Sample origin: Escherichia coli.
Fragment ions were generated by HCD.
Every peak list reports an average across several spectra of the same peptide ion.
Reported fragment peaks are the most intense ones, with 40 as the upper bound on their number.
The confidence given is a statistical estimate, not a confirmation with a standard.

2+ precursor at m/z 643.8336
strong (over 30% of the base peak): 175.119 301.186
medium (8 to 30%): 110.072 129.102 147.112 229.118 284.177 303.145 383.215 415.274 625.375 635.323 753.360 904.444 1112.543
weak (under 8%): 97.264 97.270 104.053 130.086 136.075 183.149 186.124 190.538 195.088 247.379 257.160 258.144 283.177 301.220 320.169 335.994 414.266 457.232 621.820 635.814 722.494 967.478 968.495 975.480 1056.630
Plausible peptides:
#1 YRLTPSGEAHR, near certain
Mods: none; Molecular formula: C55H87N19O17; Protein: 2-oxoadipate dioxygenase/decarboxylase (ydcJ, P76097); Location: 350-360; Organism: Escherichia coli
Assigned peaks: 175.119 [y1]; 383.215 [y3]; 753.360 [y7]; 967.478 [y9]; 320.169 [b2]; 904.444 [b8]; 975.480 [b9]; 1112.543 [b10]; 303.145 [b2-17]; 635.323 [parent-17^2]; 110.072 [imm. H]; 136.075 [imm. Y]; 635.814 [parent-17^2 M+1]; 968.495 [y9 M+1]